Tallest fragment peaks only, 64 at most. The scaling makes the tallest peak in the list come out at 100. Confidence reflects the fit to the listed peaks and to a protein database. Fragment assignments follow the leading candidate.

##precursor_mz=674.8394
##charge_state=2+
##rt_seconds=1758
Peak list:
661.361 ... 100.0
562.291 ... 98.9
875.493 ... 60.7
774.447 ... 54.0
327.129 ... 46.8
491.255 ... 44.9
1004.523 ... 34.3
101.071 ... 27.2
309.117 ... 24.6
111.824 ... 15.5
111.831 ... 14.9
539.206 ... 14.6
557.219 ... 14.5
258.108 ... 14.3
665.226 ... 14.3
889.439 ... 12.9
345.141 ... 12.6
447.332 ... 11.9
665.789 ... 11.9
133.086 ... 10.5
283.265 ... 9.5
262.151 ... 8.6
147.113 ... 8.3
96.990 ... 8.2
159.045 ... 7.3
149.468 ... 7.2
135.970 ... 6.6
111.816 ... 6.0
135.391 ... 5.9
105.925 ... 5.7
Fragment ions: 262.151 = y2, 491.255 = y4, 562.291 = y5, 661.361 = y6, 774.447 = y7, 875.493 = y8, 1004.523 = y9, 345.141 = b3, 327.129 = b3-H2O, 557.219 = b5-H2O, 258.108 = int QE, 101.071 = immonium Q
Best hit: ESQETLVATQSR - 99%
Calculated mass: 1347.6630 Da
Error: +0.9 ppm
Bond coverage: 7 of 11
Source protein: Liprin-alpha 4 (Ppfia4, B8QI36)
Location: 46-57
Protein's organism: Mus musculus
Neutral mass: 1347.664 Da

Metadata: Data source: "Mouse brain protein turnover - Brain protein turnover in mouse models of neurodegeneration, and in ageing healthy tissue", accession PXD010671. The sample material stems from Mus musculus. Experimental condition: medium: heavy lysine (13C6-lysine) diet. Digestion enzyme: trypsin. Peptides were fragmented with HCD and the spectra were recorded on Q Exactive.